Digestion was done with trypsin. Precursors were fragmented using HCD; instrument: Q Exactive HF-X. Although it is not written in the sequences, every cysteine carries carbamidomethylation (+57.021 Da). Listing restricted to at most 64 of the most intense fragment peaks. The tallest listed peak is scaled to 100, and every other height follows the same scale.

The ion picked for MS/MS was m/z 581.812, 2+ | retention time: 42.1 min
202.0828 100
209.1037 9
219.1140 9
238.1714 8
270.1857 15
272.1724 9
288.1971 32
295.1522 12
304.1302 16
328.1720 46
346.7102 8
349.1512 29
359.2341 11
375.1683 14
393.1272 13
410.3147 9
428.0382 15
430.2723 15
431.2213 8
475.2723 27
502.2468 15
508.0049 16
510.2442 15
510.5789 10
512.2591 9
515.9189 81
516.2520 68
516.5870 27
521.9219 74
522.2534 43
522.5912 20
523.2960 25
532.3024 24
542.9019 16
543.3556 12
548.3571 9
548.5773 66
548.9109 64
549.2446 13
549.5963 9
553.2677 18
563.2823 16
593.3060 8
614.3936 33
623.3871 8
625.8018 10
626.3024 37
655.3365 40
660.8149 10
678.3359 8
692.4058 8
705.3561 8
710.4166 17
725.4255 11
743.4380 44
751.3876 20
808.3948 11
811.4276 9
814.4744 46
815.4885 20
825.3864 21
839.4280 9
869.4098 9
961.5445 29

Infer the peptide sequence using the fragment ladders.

The neutral mass calculated from the precursor m/z 581.812 and charge 2+ is 1161.609 Da.

Start at 19.018 (water plus a proton) and follow the y series from the C-terminus:
y2 288.1971: +269.1793 = a gap that fits L/I + R (order open)
y3 359.2341: +71.0370 = A
y4 430.2723: +71.0382 = A
y5 543.3556: +113.0833 = L/I
y6 614.3936: +71.0380 = A
y7 743.4380: +129.0444 = E
y8 814.4744: +71.0364 = A
y9 961.5445: +147.0701 = F
Mass difference, last y ion to MH+: 201.07 = a gap that fits N + S (order open)

For the b series, read from the N-terminus and start from a proton (1.007):
b2 202.0828: +201.0755 = a gap that fits N + S (order open)
b3 349.1512: +147.0684 = F

So far the sequence reads [201.0755]FAEALAA[269.1793], with masses in place of the unread parts. Leu and Ile weigh the same, so both are written L.

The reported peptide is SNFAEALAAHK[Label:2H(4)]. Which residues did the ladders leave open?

Gap 201.0755 -> SN (201.075)
Gap 269.1793 -> HK[Label:2H(4)] (269.179)
Calculated mass 1161.608 Da; observed 1161.609 Da.

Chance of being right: 99%
What each peak is:
ion	m/z
b(2)	202.0828
y(2)-18	270.1857
y(2)	288.1971
b(3)	349.1512
y(3)	359.2341
y(4)	430.2723
y(5)	543.3556
y(6)	614.3936
y(7)-18	725.4255
y(7)	743.4380
y(8)	814.4744
y(9)	961.5445